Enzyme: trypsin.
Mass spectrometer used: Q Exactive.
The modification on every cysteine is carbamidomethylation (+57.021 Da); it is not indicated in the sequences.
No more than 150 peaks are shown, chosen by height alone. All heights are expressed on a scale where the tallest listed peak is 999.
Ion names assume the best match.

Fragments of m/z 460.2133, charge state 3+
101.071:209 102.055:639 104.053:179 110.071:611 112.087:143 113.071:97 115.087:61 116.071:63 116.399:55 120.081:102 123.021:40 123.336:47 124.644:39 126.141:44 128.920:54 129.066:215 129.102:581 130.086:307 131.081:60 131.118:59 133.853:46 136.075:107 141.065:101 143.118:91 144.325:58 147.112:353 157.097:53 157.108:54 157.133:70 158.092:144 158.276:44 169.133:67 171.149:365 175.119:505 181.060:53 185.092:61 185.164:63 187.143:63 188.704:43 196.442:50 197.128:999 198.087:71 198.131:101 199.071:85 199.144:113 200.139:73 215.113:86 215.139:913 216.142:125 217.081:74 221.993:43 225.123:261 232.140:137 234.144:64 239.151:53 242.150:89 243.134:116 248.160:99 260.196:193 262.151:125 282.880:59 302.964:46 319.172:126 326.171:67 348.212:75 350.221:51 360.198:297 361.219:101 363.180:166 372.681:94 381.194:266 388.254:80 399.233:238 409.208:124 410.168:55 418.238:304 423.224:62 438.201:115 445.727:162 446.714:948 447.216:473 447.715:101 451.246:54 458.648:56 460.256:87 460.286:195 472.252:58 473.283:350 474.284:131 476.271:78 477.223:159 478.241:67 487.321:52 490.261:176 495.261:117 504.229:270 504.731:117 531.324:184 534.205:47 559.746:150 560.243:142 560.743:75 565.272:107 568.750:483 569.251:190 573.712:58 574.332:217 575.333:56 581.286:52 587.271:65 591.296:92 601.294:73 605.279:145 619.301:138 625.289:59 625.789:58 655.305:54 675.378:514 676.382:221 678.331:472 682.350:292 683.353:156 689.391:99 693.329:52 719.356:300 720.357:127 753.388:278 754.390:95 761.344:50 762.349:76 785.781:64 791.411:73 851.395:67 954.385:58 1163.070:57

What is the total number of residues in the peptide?
The peptide has 11 residues.

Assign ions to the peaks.
175.119 = y1 | 363.180 = y3 | 477.223 = y4 | 605.279 = y5 | 381.194 = y6^2+ | 446.714 = y7^2+ | 504.229 = y8^2+ | 568.750 = y9^2+ | 625.289 = y10^2+ | 243.134 = b2 | 157.108 = y1-18 | 158.092 = y1-17 | 372.681 = y6-17^2+ | 438.201 = y7-17^2+ | 559.746 = y9-18^2+ | 225.123 = b2-18 | 102.055 = a1 | 215.139 = a2 | 101.071 = imm(Q) | 104.053 = imm(M) | 112.087 = imm(R-17) | 216.142 = a2 13C | 447.216 = y7^2+ 13C | 447.715 = y7^2+ 13C2 | 504.731 = y8^2+ 13C | 560.243 = y9-18^2+ 13C | 560.743 = y9-18^2+ 13C2 | 569.251 = y9^2+ 13C | 625.789 = y10^2+ 13C

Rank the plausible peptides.
- ELEDMRQNGMR: secure, 98%

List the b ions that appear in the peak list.
b2.